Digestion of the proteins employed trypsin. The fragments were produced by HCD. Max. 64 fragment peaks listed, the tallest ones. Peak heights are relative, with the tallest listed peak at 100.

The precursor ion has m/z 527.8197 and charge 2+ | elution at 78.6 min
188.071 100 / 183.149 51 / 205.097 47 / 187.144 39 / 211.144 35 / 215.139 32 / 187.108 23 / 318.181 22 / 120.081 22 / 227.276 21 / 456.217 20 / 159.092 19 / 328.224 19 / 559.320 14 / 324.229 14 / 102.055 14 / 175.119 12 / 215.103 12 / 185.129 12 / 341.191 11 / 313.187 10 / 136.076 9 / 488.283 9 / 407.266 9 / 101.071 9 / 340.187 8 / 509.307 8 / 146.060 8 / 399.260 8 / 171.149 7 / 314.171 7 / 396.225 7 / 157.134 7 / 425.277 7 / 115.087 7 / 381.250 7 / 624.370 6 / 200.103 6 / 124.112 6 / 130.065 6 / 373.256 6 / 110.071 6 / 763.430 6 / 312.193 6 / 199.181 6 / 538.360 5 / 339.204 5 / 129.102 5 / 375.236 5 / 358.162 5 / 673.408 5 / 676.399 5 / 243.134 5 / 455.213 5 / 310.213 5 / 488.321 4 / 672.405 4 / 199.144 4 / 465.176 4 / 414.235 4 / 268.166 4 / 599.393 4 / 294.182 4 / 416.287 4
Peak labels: y1 205.097, a2 187.144, b2 215.139, y2 318.181, W immonium 159.092, b3 328.224, int PLL 324.229, int LAQ 313.187, Q immonium 101.071, b5-18 509.307, b4 399.260, b4-18 381.250, b6 624.370, int QPL 339.204, b3-18 310.213
Leading candidate: TLLAQPLLW (confidence 0.99)
Chemical formula: C52H83N11O12 | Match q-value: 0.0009 | Measured neutral mass: 1053.625 Da | Specificity: one end was not made by the enzyme